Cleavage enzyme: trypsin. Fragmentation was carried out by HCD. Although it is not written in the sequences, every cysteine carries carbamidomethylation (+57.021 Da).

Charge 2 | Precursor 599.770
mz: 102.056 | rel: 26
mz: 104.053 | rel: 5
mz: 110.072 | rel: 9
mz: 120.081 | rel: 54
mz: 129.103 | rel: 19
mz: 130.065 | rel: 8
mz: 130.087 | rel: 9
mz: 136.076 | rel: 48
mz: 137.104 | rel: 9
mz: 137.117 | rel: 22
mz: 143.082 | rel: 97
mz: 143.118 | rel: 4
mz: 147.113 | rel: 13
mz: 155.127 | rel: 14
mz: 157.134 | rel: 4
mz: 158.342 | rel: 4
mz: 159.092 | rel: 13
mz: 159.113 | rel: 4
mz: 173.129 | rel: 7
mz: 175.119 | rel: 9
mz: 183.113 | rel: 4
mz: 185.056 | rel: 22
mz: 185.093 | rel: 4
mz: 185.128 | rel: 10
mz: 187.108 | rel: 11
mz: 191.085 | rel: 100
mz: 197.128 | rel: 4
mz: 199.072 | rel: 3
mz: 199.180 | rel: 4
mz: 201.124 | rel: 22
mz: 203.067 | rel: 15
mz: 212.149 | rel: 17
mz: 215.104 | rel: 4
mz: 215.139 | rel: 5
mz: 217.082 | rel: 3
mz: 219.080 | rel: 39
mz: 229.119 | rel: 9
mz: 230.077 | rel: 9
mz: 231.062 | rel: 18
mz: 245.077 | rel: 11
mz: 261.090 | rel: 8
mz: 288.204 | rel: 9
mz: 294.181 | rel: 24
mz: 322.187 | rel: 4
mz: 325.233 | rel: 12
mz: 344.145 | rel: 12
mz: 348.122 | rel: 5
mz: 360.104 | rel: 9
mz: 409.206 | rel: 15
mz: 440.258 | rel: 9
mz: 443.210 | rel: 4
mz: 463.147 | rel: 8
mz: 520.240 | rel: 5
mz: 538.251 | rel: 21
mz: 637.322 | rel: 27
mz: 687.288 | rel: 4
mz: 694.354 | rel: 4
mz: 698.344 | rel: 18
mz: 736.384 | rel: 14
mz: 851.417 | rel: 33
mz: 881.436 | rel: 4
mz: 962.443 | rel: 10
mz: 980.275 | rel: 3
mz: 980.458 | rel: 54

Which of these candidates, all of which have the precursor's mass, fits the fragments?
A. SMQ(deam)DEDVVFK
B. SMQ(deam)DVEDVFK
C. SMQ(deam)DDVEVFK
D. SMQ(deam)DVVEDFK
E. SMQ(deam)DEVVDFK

Final answer: D, SMQ(deam)DVVEDFK.

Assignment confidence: secure
Assigned peaks:
102.06 imm E
104.05 imm M
120.08 imm F
129.10 y1-H2O
130.09 y1-NH3
147.11 y1
187.11 internal-DV-CO
191.09 a2
201.12 internal-VE-CO
215.10 internal-DV
217.08 internal-Q(deam)D-CO
219.08 b2
229.12 internal-VE
245.08 internal-Q(deam)D
261.09 internal-MQ(deam)
294.18 y2
344.15 internal-Q(deam)DV
348.12 b3
409.21 y3
443.21 internal-Q(deam)DVV
463.15 b4
520.24 y4-H2O
538.25 y4
637.32 y5
736.38 y6
851.42 y7
962.44 y8-H2O
980.46 y8